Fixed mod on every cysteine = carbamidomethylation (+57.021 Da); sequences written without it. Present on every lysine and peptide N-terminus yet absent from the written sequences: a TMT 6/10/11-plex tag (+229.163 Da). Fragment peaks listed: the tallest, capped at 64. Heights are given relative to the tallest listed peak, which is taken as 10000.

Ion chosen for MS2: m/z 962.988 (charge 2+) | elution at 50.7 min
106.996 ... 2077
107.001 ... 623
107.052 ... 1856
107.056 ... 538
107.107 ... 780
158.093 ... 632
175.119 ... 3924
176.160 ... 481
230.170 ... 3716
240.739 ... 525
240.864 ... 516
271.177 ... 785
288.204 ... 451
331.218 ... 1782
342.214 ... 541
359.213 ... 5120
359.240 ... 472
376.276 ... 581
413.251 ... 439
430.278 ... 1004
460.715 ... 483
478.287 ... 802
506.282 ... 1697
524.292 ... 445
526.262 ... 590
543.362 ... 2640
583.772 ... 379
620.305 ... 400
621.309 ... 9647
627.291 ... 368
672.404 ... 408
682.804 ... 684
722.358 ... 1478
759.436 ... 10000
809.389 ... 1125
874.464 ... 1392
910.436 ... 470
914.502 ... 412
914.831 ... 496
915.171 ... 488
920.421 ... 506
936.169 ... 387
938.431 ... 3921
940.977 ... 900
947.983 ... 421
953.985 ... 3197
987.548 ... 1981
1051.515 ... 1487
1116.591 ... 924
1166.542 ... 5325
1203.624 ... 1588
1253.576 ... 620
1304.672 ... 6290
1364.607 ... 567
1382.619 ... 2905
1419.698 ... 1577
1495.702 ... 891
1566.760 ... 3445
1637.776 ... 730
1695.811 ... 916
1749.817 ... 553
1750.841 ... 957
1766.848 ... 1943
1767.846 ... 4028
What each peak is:
y1 175.119
y2 288.204
y3 359.240
y4 430.278
y5 543.362
y6 672.404
y7 759.436
y8 874.464
y9 987.548
y10 1116.591
y11 1203.624
y12 1304.672
y13 1419.698
b1 359.213
b2 506.282
b3 621.309
b4 722.358
b5 809.389
b6 938.431
b7 1051.515
b8 1166.542
b9 1253.576
b10 1382.619
b11 1495.702
b13 1637.776
y1-NH3 158.093
y2-NH3 271.177
y3-NH3 342.214
y4-NH3 413.251
b6-H2O 920.421
b10-H2O 1364.607
a1 331.218
a2 478.287
a6 910.436
p-H2O++ 953.985
intact tag 230.170
Top hit: EFDTSEIDSEIAALR
Confidence in the match: 99%
Mods: only the fixed ones
Monoisotopic mass: 1923.9628 Da
Intensity explained: 76%
Bonds covered: 14 of 14
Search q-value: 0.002
Protein: Mannose-binding protein C (Mbl2, P41317)
Organism: Mus musculus

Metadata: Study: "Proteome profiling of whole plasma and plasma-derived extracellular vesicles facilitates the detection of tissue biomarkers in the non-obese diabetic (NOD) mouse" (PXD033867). The sample was sourced from Mus musculus. Plasma from pre-diabetic NOD mice (a type 1 diabetes model) was profiled as whole depleted plasma and as plasma-derived extracellular vesicle fractions. The aim was to test whether parallel analysis increases proteome depth and helps find tissue-enriched proteins. Recorded for this sample: strain: NOD; fraction: HiRIEF fraction 02. The digest was prepared with trypsin. Mass spectrometer: Q Exactive HF. Fragmentation method: HCD.